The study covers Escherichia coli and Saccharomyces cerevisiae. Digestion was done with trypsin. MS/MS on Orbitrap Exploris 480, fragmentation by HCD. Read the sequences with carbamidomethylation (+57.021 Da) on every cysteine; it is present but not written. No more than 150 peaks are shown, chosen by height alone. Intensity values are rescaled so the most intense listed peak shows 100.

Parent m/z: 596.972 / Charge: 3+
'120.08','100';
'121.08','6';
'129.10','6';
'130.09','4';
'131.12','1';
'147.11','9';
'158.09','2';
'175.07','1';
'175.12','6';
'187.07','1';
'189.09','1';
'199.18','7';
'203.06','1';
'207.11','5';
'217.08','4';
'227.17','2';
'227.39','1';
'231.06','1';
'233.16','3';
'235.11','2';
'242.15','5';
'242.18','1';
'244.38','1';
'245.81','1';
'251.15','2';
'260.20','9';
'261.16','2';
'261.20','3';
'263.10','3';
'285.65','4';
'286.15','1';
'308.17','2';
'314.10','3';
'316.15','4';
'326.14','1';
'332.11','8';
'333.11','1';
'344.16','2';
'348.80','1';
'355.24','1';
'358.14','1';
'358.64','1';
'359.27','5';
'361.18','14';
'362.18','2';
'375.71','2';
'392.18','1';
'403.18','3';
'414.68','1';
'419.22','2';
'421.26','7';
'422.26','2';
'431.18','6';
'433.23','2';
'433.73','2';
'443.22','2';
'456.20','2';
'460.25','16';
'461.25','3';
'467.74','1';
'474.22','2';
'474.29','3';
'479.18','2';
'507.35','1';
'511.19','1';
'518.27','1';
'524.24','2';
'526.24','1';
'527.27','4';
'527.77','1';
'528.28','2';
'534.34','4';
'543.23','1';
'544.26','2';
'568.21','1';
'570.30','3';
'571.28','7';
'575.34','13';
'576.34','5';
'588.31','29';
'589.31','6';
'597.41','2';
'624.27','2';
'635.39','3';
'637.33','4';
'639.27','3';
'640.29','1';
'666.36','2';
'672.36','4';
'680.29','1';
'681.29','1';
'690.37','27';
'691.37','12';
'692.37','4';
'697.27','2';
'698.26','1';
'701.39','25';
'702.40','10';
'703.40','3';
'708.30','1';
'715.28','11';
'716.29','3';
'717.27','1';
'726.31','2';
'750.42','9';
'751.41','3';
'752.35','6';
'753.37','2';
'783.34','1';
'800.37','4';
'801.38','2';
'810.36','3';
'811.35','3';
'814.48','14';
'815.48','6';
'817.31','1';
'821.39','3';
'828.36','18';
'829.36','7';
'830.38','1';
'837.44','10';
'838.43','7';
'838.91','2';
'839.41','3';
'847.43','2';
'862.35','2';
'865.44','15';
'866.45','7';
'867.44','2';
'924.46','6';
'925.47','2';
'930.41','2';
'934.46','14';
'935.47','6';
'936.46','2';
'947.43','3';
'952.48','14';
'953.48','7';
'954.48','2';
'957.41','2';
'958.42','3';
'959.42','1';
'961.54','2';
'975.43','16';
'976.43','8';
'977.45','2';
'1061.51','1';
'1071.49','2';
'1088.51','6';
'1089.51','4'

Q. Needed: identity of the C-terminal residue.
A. It is arginine (R).

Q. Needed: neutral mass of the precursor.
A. 1787.894 Da = 3 × (m/z − 1.00728).

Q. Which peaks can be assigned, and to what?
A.
mz,ion
120.08,imm F
121.08,imm F M+1
158.09,y1-NH3
175.12,y1
187.07,internal-GE
199.18,internal-LI-CO
227.17,internal-LI
242.15,internal-IQ
285.65,y5-H2O++
286.15,y2-H2O
344.16,y3-NH3
355.24,internal-LIQ
358.14,b7++
361.18,y3
414.68,b8++
443.22,y4-NH3
456.20,b4
460.25,y4
461.25,y4 M+1
543.23,b5
570.30,y5-H2O
571.28,y5-NH3
588.31,y5
589.31,y5 M+1
697.27,b7-H2O
701.39,y6
702.40,y6 M+1
703.40,y6 M+2
715.28,b7
716.29,b7 M+1
800.37,a8
801.38,a8 M+1
810.36,b8-H2O
814.48,y7
815.48,y7 M+1
828.36,b8
829.36,b8 M+1
947.43,a9
961.54,y8
975.43,b9
976.43,b9 M+1
1071.49,b10-NH3
1088.51,b10
1089.51,b10 M+1

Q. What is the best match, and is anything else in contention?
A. FGHNSGDLFLIQVGER 0.99